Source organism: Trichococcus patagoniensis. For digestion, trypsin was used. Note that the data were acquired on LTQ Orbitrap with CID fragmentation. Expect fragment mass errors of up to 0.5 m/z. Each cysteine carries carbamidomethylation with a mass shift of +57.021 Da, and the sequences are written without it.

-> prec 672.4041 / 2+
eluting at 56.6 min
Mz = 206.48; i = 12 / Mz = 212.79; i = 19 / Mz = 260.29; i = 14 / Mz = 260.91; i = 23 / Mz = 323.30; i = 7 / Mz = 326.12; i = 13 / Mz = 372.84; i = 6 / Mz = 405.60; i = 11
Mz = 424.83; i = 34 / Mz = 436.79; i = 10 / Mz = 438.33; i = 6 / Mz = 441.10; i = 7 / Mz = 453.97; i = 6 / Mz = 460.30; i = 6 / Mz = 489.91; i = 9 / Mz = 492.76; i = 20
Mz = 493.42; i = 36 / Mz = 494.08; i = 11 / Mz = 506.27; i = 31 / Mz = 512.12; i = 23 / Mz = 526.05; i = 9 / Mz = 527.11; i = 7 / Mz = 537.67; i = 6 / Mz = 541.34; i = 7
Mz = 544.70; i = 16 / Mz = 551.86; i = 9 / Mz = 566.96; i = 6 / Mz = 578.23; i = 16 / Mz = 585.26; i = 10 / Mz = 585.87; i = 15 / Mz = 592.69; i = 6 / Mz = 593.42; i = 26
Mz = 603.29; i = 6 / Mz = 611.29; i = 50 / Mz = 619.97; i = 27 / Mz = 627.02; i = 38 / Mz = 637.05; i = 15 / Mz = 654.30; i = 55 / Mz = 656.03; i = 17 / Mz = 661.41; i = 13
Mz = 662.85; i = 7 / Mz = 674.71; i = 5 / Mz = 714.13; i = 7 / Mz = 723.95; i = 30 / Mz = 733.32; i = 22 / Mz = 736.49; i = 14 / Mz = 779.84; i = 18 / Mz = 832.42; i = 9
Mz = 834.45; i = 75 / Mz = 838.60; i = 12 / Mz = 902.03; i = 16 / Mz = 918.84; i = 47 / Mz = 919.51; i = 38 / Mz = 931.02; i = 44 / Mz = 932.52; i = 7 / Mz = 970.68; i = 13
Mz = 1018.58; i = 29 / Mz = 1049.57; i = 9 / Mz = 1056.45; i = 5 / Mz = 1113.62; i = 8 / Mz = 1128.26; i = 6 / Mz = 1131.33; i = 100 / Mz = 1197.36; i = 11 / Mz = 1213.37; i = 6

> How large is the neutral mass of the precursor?
1342.794 Da, the result of (m/z minus 1.00728) times 2.

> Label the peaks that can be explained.
y5 619.97 | y6 733.32 | y7 832.42 | y8 919.51 | y8(2+) 460.30 | y9 1018.58 | y10 1131.33 | b2 212.79 | b3 326.12 | b4 424.83 | b5 512.12 | b6 611.29 | b11 1197.36 | y2-NH3 260.91 | b5-H2O 494.08 | b10-NH3 1049.57

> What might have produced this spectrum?
VIIVSVIDNLMK
Assignment confidence: very strong

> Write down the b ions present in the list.
b2, b3, b4, b5, b6 and b11.

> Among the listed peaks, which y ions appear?
y5, y6, y7, y8, y9 and y10.